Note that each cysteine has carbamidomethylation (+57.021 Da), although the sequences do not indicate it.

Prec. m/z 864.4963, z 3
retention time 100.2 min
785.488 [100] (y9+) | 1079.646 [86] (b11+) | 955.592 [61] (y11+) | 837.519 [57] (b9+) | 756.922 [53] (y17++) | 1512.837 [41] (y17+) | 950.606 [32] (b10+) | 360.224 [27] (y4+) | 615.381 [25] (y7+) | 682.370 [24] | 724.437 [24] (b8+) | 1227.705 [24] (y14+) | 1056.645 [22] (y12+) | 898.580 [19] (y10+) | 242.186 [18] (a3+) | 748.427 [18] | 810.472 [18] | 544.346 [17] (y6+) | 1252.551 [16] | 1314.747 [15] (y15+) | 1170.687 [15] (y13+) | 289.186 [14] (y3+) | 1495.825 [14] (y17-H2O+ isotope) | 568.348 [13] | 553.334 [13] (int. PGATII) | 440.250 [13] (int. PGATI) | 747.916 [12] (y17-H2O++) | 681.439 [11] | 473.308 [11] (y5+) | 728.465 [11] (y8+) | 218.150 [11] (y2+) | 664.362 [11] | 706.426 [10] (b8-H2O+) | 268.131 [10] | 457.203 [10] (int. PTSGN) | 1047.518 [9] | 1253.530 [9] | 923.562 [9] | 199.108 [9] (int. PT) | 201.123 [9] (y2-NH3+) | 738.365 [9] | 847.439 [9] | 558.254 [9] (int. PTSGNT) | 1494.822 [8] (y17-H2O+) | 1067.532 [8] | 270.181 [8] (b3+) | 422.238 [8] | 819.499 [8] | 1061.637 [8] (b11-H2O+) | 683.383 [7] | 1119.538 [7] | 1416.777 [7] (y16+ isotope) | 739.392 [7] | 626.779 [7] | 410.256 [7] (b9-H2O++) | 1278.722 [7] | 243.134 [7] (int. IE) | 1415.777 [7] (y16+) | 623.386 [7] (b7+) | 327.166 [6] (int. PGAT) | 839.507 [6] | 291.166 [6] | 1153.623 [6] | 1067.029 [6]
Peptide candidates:
1) GVLKPGATIIEPTSGNTGIGLAAIAAAK: confident, 99%
PTMs: none | Theoretical neutral mass: 2590.4694 Da | Mass error: -0.9 ppm | Matched intensity: 77% | Bonds covered: 21 of 27 | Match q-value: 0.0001 | Observed mass: 2590.467 Da | Order not fixed by the main ion series: G1-L3, K4-A7, A27-K28

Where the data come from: Protease used: trypsin.